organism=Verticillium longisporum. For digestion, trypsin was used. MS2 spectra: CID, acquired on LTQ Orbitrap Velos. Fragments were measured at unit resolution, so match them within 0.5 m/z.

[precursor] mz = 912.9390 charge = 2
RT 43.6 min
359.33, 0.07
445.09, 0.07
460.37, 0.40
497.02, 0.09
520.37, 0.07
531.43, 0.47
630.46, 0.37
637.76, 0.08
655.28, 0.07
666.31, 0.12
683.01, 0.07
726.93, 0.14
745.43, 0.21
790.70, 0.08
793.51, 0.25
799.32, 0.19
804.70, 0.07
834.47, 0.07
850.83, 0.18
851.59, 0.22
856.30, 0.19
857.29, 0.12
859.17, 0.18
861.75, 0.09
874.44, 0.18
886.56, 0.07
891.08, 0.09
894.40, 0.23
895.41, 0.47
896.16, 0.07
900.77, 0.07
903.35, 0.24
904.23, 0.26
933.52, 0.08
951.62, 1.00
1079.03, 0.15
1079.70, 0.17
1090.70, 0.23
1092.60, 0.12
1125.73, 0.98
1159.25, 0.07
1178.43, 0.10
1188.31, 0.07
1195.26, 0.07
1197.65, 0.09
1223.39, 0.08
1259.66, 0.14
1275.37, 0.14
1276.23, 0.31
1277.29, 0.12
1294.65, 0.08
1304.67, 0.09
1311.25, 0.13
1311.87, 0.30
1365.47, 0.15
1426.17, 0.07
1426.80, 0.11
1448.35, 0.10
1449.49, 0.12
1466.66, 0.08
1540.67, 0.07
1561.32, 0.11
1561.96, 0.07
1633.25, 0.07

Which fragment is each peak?
y3 +IAR at 359.33, y4 +T at 460.37, y5 +A at 531.43, y6 +V at 630.46, y7 +Y at 793.51, y9 +GT at 951.62, y10 +C(pam) at 1125.73, y11 +W at 1311.87, y12 +D at 1426.80, y13 +N at 1540.67, b7 at 874.44, b11 at 1294.65, b13 +AT at 1466.66, y9-18 at 933.52, b7-18 or y15^2+ at 856.30, precursor-18^2+ at 904.23

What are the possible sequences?
LNGNDWC(pam)GTYVATIAR 0.90

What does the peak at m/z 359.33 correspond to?
m/z 359.33 is assigned as y3, that is, the last 3 residues (IAR), charge 1+.

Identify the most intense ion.
m/z 951.62 is labelled y9, which refers to the last 9 residues (GTYVATIAR), charge 1+.